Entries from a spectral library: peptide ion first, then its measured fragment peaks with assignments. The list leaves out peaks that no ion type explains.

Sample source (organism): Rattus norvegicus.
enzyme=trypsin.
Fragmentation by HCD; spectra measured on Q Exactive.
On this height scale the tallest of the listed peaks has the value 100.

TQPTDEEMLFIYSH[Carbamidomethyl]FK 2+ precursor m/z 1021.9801
147.1118 → 19.8 y1
230.1159 → 70.4 b2
314.1342 → 45.5 int(PTD)
443.1786 → 46.0 int(PTDE)
488.2609 → 40.4 y3
572.2138 → 30.6 int(PTDEE)
575.2940 → 51.9 y4
703.2600 → 27.9 int(PTDEEM)
738.3525 → 97.5 y5
851.4324 → 58.6 y6
907.4232 → 39.9 y14(2+)
998.4991 → 75.5 y7
1111.5862 → 61.7 y8
1242.6244 → 58.0 y9
1371.6682 → 34.1 y10
1500.7329 → 29.7 y11
1615.7418 → 38.9 y12
1749.7994 → 81.8 b14
1813.8497 → 100.0 y14
Confidence in the match: 85%

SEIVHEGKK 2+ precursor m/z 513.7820
147.1125 → 60.1 y1
189.0868 → 41.5 a2
217.0819 → 100.0 b2
330.1661 → 33.7 b3
332.2303 → 10.4 y3
452.2221 → 15.3 int(HEGK)
461.2729 → 22.2 y4
479.2615 → 8.4 int(EIVH)
598.3336 → 45.5 y5
695.3365 → 14.0 b6
697.3989 → 48.6 y6
810.4808 → 35.0 y7
Confidence in the match: 99%